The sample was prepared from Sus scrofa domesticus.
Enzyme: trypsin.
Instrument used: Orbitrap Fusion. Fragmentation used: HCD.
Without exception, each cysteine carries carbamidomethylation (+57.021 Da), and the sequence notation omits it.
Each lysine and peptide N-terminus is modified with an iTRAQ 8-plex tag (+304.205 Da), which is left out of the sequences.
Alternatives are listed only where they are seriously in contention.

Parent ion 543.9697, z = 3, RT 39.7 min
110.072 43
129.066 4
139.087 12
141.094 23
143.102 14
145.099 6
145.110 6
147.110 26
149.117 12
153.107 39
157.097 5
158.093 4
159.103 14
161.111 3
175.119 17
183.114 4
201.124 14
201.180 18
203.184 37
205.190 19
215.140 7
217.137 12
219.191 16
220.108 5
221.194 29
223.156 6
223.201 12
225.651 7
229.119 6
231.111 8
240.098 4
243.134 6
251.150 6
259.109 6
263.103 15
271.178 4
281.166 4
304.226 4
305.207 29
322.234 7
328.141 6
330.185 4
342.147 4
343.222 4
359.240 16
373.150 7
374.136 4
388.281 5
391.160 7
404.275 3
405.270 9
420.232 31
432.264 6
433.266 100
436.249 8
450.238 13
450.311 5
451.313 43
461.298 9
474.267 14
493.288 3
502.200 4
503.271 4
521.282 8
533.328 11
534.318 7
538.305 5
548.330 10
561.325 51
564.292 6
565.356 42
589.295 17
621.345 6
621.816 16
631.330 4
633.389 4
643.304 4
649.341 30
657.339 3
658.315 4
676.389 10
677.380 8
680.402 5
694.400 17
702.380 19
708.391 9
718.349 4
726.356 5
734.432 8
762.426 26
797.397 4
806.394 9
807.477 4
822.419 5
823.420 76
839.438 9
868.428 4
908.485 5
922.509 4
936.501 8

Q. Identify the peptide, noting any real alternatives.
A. QQFDLENK - 99%

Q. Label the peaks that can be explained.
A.
ion	m/z
internal QFD	391.160
a1	405.270
b1	433.266
y1	451.313
a2	533.328
y2-NH3	548.330
b2	561.325
y2	565.356
y3-H2O	676.389
y3-NH3	677.380
a3	680.402
y3	694.400
b3	708.391
b4-NH3	806.394
y4	807.477
b4	823.420
y5	922.509
b5	936.501

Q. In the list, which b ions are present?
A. b1, b2, b3, b4 and b5.

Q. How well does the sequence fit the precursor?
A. The theoretical value, m/z 543.9734, yields a relative error of -6.8 ppm.

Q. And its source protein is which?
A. Phosphoglucomutase-1 (A0A480K2R3), residues 201 to 208 (other genes whose proteins hold it: 16).